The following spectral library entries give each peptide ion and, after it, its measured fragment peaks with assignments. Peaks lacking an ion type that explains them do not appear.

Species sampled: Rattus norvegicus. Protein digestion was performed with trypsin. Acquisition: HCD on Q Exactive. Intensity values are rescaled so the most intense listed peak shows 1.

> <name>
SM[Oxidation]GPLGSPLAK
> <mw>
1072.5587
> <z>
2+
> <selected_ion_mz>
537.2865
147.113 (0.158) "y1"
155.081 (0.075) "internal-GP"
171.076 (0.329) "b2-CH4SO"
183.150 (0.141) "internal-PL-CO"
201.123 (0.363) "y2-NH3"
211.144 (0.071) "internal-PL"
218.150 (0.213) "y2"
228.098 (0.071) "b3-CH4SO"
235.075 (0.497) "b2"
274.086 (0.064) "b3-H2O"
282.181 (0.038) "internal-PLA"
292.097 (0.101) "b3"
331.234 (0.035) "y3"
355.199 (0.038) "internal-PLGS"
391.743 (0.032) "y8 2+"
428.287 (0.408) "y4"
438.234 (0.039) "b5-CH4SO"
505.286 (0.041) "precursor-CH4SO 2+"
515.317 (0.056) "y5"
572.340 (0.375) "y6"
685.424 (0.138) "y7"
782.480 (0.256) "y8"
839.498 (1.000) "y9"
//
Confidence: 99%